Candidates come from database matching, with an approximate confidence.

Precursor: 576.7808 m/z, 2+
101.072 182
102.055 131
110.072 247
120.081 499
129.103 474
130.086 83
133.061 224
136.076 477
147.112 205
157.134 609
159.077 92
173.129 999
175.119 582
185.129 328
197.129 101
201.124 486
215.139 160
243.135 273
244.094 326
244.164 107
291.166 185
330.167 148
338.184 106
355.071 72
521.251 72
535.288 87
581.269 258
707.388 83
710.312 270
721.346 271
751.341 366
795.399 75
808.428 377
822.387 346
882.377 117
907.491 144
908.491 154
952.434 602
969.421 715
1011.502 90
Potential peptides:
  TVELEGGEYR [high, 99%]
Mods: none; Molecular formula: C49H77N13O19; Calculated mass: 1151.5459 Da; Error: +1.0 ppm; Cleavages seen: 6 of 9; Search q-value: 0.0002; Protein's organism: Trypanosoma brucei; Residues whose order the peaks leave open: T1-V2, G6-E8
Fragment matches: {"Imm-E": 102.055, "Imm-Y": 136.076, "a2": 173.129, "y1": 175.119, "b2": 201.124, "internal-EGG": 244.094, "b3": 330.167, "y2": 338.184, "y5": 581.269, "y6": 710.312, "y8": 952.434}

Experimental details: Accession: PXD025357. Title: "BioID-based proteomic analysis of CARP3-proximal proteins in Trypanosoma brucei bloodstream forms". Organism(s): Trypanosoma brucei. Enzyme used for proteolysis: trypsin. The experiment used Q Exactive as its mass spectrometer. These are deconvoluted peaks, so an ion of higher charge, the precursor included, can appear at its 1+ m/z.